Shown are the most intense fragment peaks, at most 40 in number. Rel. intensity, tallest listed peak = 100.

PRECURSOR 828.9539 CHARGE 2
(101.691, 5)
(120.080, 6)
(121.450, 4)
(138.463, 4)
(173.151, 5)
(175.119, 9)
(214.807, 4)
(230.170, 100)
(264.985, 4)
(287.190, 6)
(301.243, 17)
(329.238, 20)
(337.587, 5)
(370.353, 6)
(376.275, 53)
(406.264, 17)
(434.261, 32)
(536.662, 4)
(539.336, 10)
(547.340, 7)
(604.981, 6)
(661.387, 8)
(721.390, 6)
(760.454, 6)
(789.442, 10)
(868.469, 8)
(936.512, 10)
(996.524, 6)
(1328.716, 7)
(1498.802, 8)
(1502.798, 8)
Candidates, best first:
  [+229.1629]-GFLNQFTEDK[+229.1629] (high)
Modified residues: a TMT 6/10/11-plex tag on the N-terminus and a TMT 6/10/11-plex tag on K10
Chemical formula: C70[13C]8H119N15[15N]2O22
Monoisotopic mass: 1655.8925 Da
Error: +0.5 ppm
Intensity explained: 67%
Organism: Homo sapiens
Measured neutral mass: 1655.893 Da
Order not fixed by the main ion series: T7-D9
Annotation:
(101.691, 5) <?>
(120.080, 6) <imm. F>
(121.450, 4) <?>
(138.463, 4) <?>
(173.151, 5) <?>
(175.119, 9) <?>
(214.807, 4) <?>
(230.170, 100) <cleaved tag>
(264.985, 4) <?>
(287.190, 6) <b1>
(301.243, 17) <?>
(329.238, 20) <?>
(337.587, 5) <?>
(370.353, 6) <?>
(376.275, 53) <y1>
(406.264, 17) <a2>
(434.261, 32) <b2>
(536.662, 4) <?>
(539.336, 10) <?>
(547.340, 7) <b3>
(604.981, 6) <?>
(661.387, 8) <b4>
(721.390, 6) <y4>
(760.454, 6) <?>
(789.442, 10) <b5>
(868.469, 8) <y5>
(936.512, 10) <b6>
(996.524, 6) <y6>
(1328.716, 7) <?>
(1498.802, 8) <?>
(1502.798, 8) <?>

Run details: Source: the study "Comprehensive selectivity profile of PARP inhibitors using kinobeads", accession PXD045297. Sample: Homo sapiens. The sample: material: lysate mix of HEK293, K-562, HepG2 cells and placenta; method: kinobeads pull-down, TMT labelled. Digestion was done with trypsin.